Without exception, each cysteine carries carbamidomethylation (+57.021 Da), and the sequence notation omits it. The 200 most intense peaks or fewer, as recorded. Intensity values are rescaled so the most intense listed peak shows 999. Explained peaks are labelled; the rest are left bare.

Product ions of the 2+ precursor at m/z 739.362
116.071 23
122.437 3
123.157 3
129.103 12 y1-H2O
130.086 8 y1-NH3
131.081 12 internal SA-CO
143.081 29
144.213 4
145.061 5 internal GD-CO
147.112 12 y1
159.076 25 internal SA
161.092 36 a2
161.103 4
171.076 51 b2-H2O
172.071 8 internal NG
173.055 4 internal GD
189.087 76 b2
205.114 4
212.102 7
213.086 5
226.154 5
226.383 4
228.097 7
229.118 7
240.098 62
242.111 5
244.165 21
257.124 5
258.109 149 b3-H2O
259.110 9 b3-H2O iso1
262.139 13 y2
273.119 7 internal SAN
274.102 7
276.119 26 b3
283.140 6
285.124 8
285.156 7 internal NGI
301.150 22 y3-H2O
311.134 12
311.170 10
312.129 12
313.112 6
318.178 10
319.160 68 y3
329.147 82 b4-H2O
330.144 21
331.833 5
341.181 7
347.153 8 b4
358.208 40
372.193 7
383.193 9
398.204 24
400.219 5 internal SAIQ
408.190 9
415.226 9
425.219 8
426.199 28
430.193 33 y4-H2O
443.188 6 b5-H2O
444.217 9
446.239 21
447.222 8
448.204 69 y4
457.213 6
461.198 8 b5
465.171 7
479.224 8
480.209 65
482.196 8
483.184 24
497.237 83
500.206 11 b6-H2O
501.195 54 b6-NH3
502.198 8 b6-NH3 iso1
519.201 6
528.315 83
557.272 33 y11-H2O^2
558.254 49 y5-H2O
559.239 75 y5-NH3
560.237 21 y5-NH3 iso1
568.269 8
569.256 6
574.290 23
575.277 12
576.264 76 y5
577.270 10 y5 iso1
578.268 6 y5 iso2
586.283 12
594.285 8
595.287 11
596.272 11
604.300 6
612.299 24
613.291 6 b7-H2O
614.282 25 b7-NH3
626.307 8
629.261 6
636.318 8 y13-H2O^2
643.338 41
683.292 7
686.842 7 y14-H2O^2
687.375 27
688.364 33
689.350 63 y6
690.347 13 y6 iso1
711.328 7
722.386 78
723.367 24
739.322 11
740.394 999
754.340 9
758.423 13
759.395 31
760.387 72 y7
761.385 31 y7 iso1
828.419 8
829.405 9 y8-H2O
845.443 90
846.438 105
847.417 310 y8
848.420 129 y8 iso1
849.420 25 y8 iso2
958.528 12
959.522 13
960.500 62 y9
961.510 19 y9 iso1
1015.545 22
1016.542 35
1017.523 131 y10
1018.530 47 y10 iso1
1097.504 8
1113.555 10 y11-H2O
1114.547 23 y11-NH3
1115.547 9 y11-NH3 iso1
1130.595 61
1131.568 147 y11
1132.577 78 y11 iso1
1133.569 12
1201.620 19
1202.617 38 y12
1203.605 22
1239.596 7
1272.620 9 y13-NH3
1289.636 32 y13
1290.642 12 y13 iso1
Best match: STSANGISAIQQ[+0.9840]GDK, 0.95
Modifications: deamidation on Q12
Intensity explained: 48%
Protein match: Fanconi anemia group M protein (FANCM, Q8IYD8)
Residues: 425-439
Protein's organism: Homo sapiens
Observed mass: 1476.709 Da

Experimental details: Sample organism: Homo sapiens. enzyme=trypsin. The fragments were produced by HCD.